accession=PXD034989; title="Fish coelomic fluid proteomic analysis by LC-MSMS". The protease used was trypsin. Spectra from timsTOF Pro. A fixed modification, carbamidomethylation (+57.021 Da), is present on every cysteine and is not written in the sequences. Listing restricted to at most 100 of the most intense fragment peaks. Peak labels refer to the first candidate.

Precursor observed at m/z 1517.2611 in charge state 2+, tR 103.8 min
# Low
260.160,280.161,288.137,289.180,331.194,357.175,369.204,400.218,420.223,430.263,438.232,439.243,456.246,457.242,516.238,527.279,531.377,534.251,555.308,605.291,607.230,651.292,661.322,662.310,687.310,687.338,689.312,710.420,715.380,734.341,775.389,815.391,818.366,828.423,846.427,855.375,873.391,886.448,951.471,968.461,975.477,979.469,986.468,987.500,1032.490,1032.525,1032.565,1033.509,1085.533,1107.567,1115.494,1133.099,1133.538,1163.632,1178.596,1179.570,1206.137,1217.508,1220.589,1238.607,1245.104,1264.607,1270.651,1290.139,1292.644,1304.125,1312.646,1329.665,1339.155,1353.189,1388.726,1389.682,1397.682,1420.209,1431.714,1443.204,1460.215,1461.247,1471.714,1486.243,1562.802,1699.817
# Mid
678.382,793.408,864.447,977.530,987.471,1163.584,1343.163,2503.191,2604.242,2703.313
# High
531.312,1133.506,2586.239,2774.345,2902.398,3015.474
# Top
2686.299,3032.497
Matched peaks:
260.160  y2
331.194  y3
357.175  b4
400.218  int(LQSA)
430.263  y4
438.232  b5-H2O
456.246  b5
527.279  b6
531.312  y5
678.382  y6
687.310  b7
775.389  y7-H2O
793.408  y7
846.427  y8-H2O
855.375  b8-H2O
864.447  y8
873.391  b8
968.461  b9-H2O
977.530  y9
986.468  b9
1115.494  b10-H2O
1133.506  b10
1163.584  y11
1471.714  b13
1562.802  y15
2503.191  b23
2586.239  b24-H2O
2604.242  b24
2686.299  b25-NH3
2703.313  b25
2774.345  b26
2902.398  b27
Proposed peptide: SAPTVACWLM(+15.99)PLQSALQGELADFTVAQL (prob. 99%)
Formula: C135H213N33O42S2
Monoisotopic mass: 3032.4987 Da
Error: +2.9 ppm
Backbone bonds with an ion: 18 of 27
Measured neutral mass: 3032.508 Da
Order taken from the database: S1-T4, P11-Q13, S14-Q17, G18-E19